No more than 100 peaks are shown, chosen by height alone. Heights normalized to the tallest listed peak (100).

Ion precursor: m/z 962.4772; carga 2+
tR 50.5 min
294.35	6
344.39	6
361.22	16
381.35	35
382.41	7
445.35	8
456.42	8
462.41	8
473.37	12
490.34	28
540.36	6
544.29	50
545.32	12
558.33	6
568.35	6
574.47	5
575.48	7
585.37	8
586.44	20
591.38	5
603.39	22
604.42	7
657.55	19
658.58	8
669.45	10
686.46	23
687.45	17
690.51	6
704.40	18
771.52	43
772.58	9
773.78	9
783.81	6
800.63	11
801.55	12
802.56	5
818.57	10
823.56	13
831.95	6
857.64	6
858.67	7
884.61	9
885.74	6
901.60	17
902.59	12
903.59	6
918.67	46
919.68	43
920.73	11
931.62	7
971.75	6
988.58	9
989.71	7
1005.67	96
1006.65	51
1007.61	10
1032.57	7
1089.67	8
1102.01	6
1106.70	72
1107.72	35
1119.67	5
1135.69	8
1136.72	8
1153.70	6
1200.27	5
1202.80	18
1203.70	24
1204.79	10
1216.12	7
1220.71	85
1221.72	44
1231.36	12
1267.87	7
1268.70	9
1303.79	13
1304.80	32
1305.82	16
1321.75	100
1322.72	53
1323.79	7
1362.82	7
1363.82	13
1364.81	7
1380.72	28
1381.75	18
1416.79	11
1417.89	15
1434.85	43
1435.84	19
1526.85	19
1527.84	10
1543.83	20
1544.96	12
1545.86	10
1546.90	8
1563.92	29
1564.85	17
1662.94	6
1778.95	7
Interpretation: FNVELTNTSFNLYSFK
Confidence: near certain, 99%
Not ruled out: none
PTMs: none; Molecular formula: C90H130N20O27; Precursor error: -0.8 ppm; Protein match: Pleckstrin homology domain protein OPY1 (OPY1, P38271); Residues: 240-255; Species: Saccharomyces cerevisiae; Precursor neutral mass: 1922.940 Da; Stretches of unproven order: F1-N2, F15-K16
Peak annotations: 1321.75 (y11), 1005.67 (y8), 1220.71 (y10), 1106.70 (y9), 1322.72 (y11 iso1), 544.29 (y4), 918.67 (y7), 1221.72 (y10 iso1), 771.52 (y6), 1434.85 (y12), 381.35 (y3), 1107.72 (y9 iso1), 1563.92 (y13), 490.34 (b4), 1380.72 (b12), 1203.70 (y10-NH3), 686.46 (b6-H2O), 603.39 (b5), 586.44 (b5-NH3), 1543.83 (b13), 657.55 (y5), 1435.84 (y12 iso1), 1526.85 (b13-NH3), 1381.75 (b12 iso1), 704.40 (b6), 901.60 (b8-H2O or y7-NH3), 1564.85 (y13 iso1), 361.22 (b3), 1417.89 (y12-NH3), 1363.82 (b12-NH3), 1303.79 (y11-H2O), 473.37 (b4-NH3), 1544.96 (b13 iso1), 801.55 (b7-NH3), 545.32 (y4 iso1), 800.63 (b7-H2O), 1416.79 (y12-H2O), 1527.84 (b13-NH3 iso1), 818.57 (b7), 1204.79 (y10-NH3 iso1), 988.58 (b9-H2O or y8-NH3), 772.58 (y6 iso1), 1089.67 (y9-NH3), 1135.69 (b10-H2O), 462.41 (a4), 585.37 (b5-H2O), 658.58 (y5 iso1), 604.42 (b5 iso1), 382.41 (y3 iso1), 575.48 (a5), 1364.81 (b12-NH3 iso1), 1362.82 (b12-H2O), 1267.87 (b11), 1153.70 (b10), 831.95 (y14++), 1662.94 (y14), 344.39 (b3-NH3), 294.35 (y2), 802.56 (b7-NH3 iso1)

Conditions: The sample was obtained from Saccharomyces cerevisiae. The study screens for substrates of the yeast ubiquitin ligase Hrt3 (F-box subunit of the SCF complex) by combining SILAC quantitative proteomics with Hrt3 overexpression and knockout. Light- and heavy-labelled cultures are mixed, and ubiquitin conjugates or total lysates are separated by SDS-PAGE into gel slices for LC-MS/MS. Sample details: material: cells; medium: synthetic complete medium (SILAC light/heavy); time: early logarithmic phase. Proteolysis: trypsin. The measurements used LTQ Orbitrap Velos as the mass spectrometer and CID for fragmentation. MS2 resolution: low (0.5 m/z tolerance).